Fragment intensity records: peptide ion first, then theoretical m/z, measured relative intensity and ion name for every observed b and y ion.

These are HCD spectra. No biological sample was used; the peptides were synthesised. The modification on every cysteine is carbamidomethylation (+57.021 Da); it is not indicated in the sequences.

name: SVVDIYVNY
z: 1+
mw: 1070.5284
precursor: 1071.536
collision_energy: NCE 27
peaks:
  182.08: 1  # y1
  187.11: 26  # b2
  286.18: 9  # b3
  296.12: 30  # y2
  395.19: 7  # y3
  401.20: 100  # b4
  514.29: 73  # b5
  558.26: 12  # y4
  671.34: 2  # y5
  677.35: 54  # b6
  776.42: 21  # b7
  890.46: 4  # b8

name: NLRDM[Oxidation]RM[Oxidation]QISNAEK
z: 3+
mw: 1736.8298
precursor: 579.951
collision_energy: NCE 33
peaks:
  147.11: 75  # y1
  228.13: 3  # b2
  276.16: 12  # y2
  347.19: 8  # y3
  384.24: 4  # b3
  401.70: 2  # b6(2+)
  461.24: 3  # y4
  499.26: 100  # b4
  539.25: 4  # b8(2+)
  546.78: 4  # y9(2+)
  548.27: 15  # y5
  595.79: 5  # b9(2+)
  620.29: 35  # y10(2+)
  639.31: 7  # b10(2+)
  646.30: 4  # b5
  661.35: 4  # y6
  696.33: 27  # b11(2+)
  731.85: 29  # b12(2+)
  755.86: 8  # y12(2+)
  789.41: 5  # y7
  796.37: 43  # b13(2+)
  936.45: 2  # y8

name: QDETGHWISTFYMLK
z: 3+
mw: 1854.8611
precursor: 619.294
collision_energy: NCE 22
peaks:
  147.11: 7  # y1
  244.09: 6  # b2
  391.24: 5  # y3
  401.71: 5  # y6(2+)
  427.68: 15  # b7(2+)
  445.23: 5  # y7(2+)
  484.22: 6  # b8(2+)
  554.30: 17  # y4
  594.81: 4  # y9(2+)
  691.85: 43  # y11(2+)
  701.37: 35  # y5
  742.37: 39  # y12(2+)
  802.42: 30  # y6
  806.90: 42  # y13(2+)
  864.41: 34  # y14(2+)
  889.45: 100  # y7
  1002.53: 21  # y8

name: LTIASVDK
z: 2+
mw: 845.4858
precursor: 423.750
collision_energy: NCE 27
peaks:
  147.11: 13  # y1
  215.14: 49  # b2
  262.14: 9  # y2
  316.68: 9  # y6(2+)
  361.21: 4  # y3
  367.21: 4  # y7(2+)
  448.24: 19  # y4
  519.28: 52  # y5
  632.36: 100  # y6
  733.41: 54  # y7

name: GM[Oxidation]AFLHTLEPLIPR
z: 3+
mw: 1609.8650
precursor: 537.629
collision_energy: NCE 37
peaks:
  175.12: 9  # y1
  205.06: 22  # b2
  272.17: 30  # y2
  276.10: 7  # b3
  298.20: 20  # y5(2+)
  337.16: 1  # b6(2+)
  385.26: 20  # y3
  387.68: 1  # b7(2+)
  423.17: 1  # b4
  498.34: 22  # y4
  538.32: 9  # y9(2+)
  557.27: 1  # b10(2+)
  594.86: 1  # y10(2+)
  595.39: 100  # y5
  668.39: 1  # y11(2+)
  673.31: 1  # b6
  703.91: 2  # y12(2+)
  724.44: 18  # y6
  774.36: 2  # b7
  777.43: 1  # y13(2+)
  837.52: 19  # y7
  887.44: 2  # b8
  938.57: 27  # y8
  1016.49: 2  # b9
  1075.63: 7  # y9
  1188.71: 1  # y10

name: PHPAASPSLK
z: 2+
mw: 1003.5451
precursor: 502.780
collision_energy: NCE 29
peaks:
  147.11: 5  # y1
  235.12: 87  # b2
  260.20: 1  # y2
  385.72: 6  # y8(2+)
  444.28: 12  # y4
  454.25: 9  # y9(2+)
  531.31: 3  # y5
  602.35: 3  # y6
  673.39: 4  # y7
  770.44: 100  # y8

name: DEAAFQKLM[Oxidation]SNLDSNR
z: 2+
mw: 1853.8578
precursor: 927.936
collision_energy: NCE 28
peaks:
  175.12: 14  # y1
  245.08: 31  # b2
  289.16: 8  # y2
  316.11: 87  # b3
  376.19: 97  # y3
  387.15: 100  # b4
  491.22: 27  # y4
  534.22: 36  # b5
  597.30: 21  # y10(2+)
  604.30: 13  # y5
  661.33: 27  # y11(2+)
  662.28: 22  # b6
  718.35: 19  # y6
  734.86: 60  # y12(2+)
  740.34: 1  # b13(2+)
  770.38: 41  # y13(2+)
  790.37: 9  # b7
  805.38: 57  # y7
  805.90: 63  # y14(2+)
  870.42: 52  # y15(2+)
  903.46: 46  # b8
  952.42: 59  # y8
  1050.49: 15  # b9
  1065.50: 77  # y9
  1137.52: 4  # b10
  1193.59: 49  # y10
  1251.57: 2  # b11
  1321.65: 26  # y11
  1364.65: 3  # b12
  1468.72: 14  # y12
  1479.68: 16  # b13
  1539.76: 3  # y13
  1680.75: 2  # b15

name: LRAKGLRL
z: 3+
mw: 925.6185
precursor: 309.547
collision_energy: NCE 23
peaks:
  132.10: 1  # y1
  201.15: 3  # y3(2+)
  229.66: 4  # y4(2+)
  235.17: 10  # b4(2+)
  263.68: 7  # b5(2+)
  270.19: 20  # b2
  288.20: 18  # y2
  293.71: 3  # y5(2+)
  320.22: 1  # b6(2+)
  329.22: 4  # y6(2+)
  341.23: 12  # b3
  398.27: 1  # b7(2+)
  401.29: 16  # y3
  407.27: 58  # y7(2+)
  458.31: 100  # y4
  469.32: 13  # b4
  526.35: 1  # b5
  586.40: 2  # y5
  639.43: 1  # b6
  657.44: 1  # y6

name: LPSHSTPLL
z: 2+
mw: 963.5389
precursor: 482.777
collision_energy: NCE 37
peaks:
  132.10: 100  # y1
  211.14: 45  # b2
  245.19: 20  # y2
  261.64: 3  # b5(2+)
  312.16: 4  # b6(2+)
  342.24: 19  # y3
  360.69: 6  # b7(2+)
  417.23: 8  # b8(2+)
  435.24: 32  # b4
  443.29: 3  # y4
  522.27: 12  # b5
  623.31: 56  # b6
  720.37: 14  # b7
  833.45: 10  # b8
  851.46: 5  # y8